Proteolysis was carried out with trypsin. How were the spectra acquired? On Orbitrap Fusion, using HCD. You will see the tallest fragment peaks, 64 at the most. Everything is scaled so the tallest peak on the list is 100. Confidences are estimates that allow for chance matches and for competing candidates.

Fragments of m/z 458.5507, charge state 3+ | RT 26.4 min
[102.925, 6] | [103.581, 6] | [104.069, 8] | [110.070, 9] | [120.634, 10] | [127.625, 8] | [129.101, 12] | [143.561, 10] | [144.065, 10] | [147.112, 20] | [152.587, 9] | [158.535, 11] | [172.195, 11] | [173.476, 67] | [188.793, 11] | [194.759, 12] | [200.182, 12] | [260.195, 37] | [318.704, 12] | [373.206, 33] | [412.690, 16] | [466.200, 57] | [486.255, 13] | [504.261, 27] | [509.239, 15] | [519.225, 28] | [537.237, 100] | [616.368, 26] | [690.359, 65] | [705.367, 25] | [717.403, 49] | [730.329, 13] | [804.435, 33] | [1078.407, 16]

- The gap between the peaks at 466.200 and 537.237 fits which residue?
  The residue matching the gap of 71.037 is alanine (A), residue mass 71.037.

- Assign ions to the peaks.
  147.112 (y1 +K), 260.195 (y2 +L), 504.261 (y4 +ED), 690.359 (y6 +SV), 466.200 (b5), 537.237 (b6 +A), 129.101 (y1-H2O), 486.255 (y4-H2O), 519.225 (b6-H2O), 509.239 (a6), 110.070 (imm. H)

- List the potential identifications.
  HGGVDAM[Oxidation]SVEDLK
Certainty: confident

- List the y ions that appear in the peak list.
  y1, y2, y4 and y6.

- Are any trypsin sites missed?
  No.

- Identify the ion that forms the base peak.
  It is b6 at m/z 537.237: the first 6 residues (HGGVDA), charge 1+.